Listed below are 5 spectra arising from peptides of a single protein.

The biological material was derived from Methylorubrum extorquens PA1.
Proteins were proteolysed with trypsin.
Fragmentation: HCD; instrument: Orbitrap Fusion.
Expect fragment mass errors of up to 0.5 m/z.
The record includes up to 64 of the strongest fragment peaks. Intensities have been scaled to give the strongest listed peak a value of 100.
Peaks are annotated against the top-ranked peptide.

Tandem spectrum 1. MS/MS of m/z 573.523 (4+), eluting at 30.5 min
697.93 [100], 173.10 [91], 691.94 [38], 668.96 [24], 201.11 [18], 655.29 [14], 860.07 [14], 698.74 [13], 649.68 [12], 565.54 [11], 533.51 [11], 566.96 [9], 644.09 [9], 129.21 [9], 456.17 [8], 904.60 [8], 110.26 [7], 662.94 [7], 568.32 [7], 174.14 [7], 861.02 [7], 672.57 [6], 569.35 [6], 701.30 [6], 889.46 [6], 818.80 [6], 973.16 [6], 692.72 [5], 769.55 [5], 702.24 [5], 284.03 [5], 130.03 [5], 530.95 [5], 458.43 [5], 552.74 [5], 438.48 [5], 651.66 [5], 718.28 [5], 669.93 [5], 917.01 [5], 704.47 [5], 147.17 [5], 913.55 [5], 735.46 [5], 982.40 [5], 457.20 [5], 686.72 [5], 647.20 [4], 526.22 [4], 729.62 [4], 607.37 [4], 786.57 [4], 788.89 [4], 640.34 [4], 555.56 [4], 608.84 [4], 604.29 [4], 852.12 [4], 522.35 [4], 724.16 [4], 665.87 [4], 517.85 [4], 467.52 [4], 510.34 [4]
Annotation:
y1+ +K 147.17
y2+ +H 284.03
y4+ +TA 456.17
y8+ 913.55
y10++ +YH 607.37
y15++ 917.01
y16+++ +N 649.68
y17+++ +G 668.96
y18+++ +S 697.93
b2+ +SL 201.11
y1-H2O+ 129.21
y18-H2O+++ 691.94
a2+ 173.10
Assignment: SLSGNDFTKQYHDDQVTAHK
Chance of being right: 99%

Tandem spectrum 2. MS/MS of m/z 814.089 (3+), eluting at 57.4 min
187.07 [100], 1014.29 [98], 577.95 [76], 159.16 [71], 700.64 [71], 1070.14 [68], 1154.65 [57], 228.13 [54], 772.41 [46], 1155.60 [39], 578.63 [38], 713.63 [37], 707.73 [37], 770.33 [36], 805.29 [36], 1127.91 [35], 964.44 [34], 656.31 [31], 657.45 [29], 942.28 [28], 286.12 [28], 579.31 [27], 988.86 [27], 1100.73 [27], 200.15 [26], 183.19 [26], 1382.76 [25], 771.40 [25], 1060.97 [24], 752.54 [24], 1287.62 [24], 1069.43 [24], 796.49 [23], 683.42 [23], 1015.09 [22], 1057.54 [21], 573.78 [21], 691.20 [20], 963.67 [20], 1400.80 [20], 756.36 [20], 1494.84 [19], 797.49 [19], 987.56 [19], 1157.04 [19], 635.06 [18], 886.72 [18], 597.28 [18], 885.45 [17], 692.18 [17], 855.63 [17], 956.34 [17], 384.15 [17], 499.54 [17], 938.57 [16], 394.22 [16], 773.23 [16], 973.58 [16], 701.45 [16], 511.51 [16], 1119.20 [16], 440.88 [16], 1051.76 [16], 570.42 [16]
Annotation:
y5+ 570.42
y7+ +DS 772.41
y8+ +L 885.45
y9+ +A 956.34
y10+ +T 1057.54
y11+ +P 1154.65
y11++ 577.95
y14+ +LNL 1494.84
y18++ 963.67
y19++ +T 1014.29
y21++ +VQ 1127.91
b2+ +SV 187.07
b3+ +V 286.12
y9-H2O+ 938.57
a2+ 159.16
y7+ isotope 773.23
y11+ isotope 1155.60
Assignment: SVVQTGDMKLNLPTALDSAHQSK
Chance of being right: 99%

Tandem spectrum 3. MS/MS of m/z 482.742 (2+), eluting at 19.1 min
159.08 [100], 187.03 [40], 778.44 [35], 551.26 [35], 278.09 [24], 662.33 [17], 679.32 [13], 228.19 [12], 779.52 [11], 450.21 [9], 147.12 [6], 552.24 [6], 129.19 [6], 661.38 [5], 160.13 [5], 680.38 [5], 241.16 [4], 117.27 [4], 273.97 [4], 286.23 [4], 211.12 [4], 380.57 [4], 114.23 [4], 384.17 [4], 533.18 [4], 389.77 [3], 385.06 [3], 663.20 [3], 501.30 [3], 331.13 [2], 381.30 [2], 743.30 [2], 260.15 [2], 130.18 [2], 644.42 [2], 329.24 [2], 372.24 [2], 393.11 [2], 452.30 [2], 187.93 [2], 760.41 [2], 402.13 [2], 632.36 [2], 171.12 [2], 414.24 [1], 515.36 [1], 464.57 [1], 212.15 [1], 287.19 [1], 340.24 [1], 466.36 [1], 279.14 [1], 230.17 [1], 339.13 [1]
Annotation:
y1+ +K 147.12
y2+ +M 278.09
y4+ +GD 450.21
y5+ +T 551.26
y6+ +Q 679.32
y7+ +V 778.44
y7++ 389.77
b2+ +SV 187.03
b3+ +V 286.23
y1-H2O+ 129.19
y2-H2O+ 260.15
y5-H2O+ 533.18
y6-H2O+ 661.38
y6-NH3+ 662.33
a2+ 159.08
y5+ isotope 552.24
y6-NH3+ isotope 663.20
y6+ isotope 680.38
y7+ isotope 779.52
Assignment: SVVQTGDMK
Chance of being right: 99%

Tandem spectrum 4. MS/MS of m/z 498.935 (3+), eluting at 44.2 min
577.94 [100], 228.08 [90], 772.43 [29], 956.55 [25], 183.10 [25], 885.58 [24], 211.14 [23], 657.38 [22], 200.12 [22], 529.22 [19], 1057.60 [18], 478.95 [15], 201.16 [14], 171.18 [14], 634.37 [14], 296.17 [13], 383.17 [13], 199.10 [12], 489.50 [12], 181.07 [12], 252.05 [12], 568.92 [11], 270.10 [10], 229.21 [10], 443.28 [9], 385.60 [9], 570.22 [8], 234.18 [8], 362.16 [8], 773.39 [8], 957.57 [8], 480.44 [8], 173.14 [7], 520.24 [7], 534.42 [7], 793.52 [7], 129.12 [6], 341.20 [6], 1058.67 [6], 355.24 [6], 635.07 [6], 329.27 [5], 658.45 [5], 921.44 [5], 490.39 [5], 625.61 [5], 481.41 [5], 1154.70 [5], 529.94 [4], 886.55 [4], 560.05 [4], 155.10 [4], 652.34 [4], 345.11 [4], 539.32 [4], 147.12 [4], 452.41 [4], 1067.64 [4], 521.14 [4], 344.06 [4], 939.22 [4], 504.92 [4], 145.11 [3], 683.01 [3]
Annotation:
y1+ +K 147.12
y2+ +S 234.18
y5+ +AHQ 570.22
y6+ +S 657.38
y6++ 329.27
y7+ +D 772.43
y8+ +L 885.58
y8++ 443.28
y8+++ 296.17
y9+ +A 956.55
y9++ 478.95
y10+ +T 1057.60
y10++ 529.22
y11+ +P 1154.70
y11++ 577.94
y11+++ 385.60
y12++ +L 634.37
b2+ +LN 228.08
b3+ +L 341.20
b3++ 171.18
b5+ +PT 539.32
y1-H2O+ 129.12
y11-H2O++ 568.92
b2-NH3+ 211.14
a2+ 200.12
y6+ isotope 658.45
y7+ isotope 773.39
y8+ isotope 886.55
y9+ isotope 957.57
y10+ isotope 1058.67
Assignment: LNLPTALDSAHQSK
Chance of being right: 99%

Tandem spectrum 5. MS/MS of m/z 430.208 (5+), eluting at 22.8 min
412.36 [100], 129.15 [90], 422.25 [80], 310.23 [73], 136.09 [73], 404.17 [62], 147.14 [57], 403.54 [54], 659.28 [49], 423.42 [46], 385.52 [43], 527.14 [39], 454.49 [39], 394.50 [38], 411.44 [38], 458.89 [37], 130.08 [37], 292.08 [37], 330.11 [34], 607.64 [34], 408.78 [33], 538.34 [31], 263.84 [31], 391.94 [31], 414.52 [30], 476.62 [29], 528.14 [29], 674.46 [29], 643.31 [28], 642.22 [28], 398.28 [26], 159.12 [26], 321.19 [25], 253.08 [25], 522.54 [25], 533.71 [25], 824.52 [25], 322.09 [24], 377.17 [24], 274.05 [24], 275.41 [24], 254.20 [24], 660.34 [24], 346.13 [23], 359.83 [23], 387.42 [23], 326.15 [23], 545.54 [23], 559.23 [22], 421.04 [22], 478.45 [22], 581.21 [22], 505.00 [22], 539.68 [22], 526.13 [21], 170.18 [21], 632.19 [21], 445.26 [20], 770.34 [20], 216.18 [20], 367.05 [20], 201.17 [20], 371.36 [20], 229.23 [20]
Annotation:
y1+ +K 147.14
y2+ +Y 310.23
y4+ +DL 538.34
y7+ +NAT 824.52
y9++ +HK 545.54
y12+++ +VTA 454.49
b2+ +QY 292.08
b5+ +HDD 659.28
b5++ 330.11
y1-H2O+ 129.15
b5-NH3+ 642.22
b6-NH3+ 770.34
imm Y 136.09
b5+ isotope 660.34
Assignment: QYHDDQVTAHKNATDLYK
Chance of being right: 99%

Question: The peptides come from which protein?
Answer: DUF305 domain-containing protein (BK022_13360, A0A1S1P4R1).

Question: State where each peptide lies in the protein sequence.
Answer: SVVQTGDMK (91-99), SVVQTGDMKLNLPTALDSAHQSK (91-113), LNLPTALDSAHQSK (100-113), SLSGNDFTKQYHDDQVTAHK (119-138), QYHDDQVTAHKNATDLYK (128-145).

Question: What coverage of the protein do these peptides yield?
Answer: Of 181 residues, they cover 50 (28%).